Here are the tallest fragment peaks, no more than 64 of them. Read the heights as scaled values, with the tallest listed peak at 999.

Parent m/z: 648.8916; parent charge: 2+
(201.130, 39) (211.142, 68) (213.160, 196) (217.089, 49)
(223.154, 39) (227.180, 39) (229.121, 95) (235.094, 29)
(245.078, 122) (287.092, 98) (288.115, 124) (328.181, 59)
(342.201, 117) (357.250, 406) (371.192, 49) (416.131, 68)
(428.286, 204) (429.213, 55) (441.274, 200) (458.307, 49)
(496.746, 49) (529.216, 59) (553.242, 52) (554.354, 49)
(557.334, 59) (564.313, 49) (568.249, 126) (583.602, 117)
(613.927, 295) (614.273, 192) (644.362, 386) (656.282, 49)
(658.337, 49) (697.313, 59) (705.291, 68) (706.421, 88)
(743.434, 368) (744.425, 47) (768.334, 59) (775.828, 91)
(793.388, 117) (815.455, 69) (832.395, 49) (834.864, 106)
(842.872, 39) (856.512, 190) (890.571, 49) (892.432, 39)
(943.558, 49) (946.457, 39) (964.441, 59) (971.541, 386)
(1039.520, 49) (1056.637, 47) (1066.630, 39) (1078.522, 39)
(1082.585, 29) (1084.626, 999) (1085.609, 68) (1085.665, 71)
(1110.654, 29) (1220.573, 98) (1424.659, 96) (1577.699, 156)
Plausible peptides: {"VILDLVSEAPIK": "very strong"}
Precursor error: -1.1 ppm | Cleavages seen: 8 of 11 | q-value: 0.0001 | From protein: Heterogeneous nuclear ribonucleoprotein K (hnrpkl, A0A060XFA2) | Location: 185-196 | Order not fixed by the main ion series: V1-I2, P10-K12
Identified fragments: 1084.626 y10; 357.250 y3; 644.362 y6; 971.541 y9; 743.434 y7; 428.286 y4; 441.274 b4; 213.160 b2; 856.512 y8; 342.201 internal ILD; 229.121 internal LD; 211.142 internal PI; 557.334 y5; 554.354 b5; 1066.630 y10-H2O

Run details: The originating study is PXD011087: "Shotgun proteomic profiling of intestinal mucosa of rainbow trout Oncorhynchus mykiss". The sample was sourced from Oncorhynchus mykiss. Conditions of this sample: material: posterior intestinal mucosa; treatment: Yersinia ruckeri biotype 1 (CSF007-82) bath exposure; time: 3 days post exposure; extract: FASP tryptic digest. Digestion protease: trypsin. The measurements were made on TripleTOF 5600.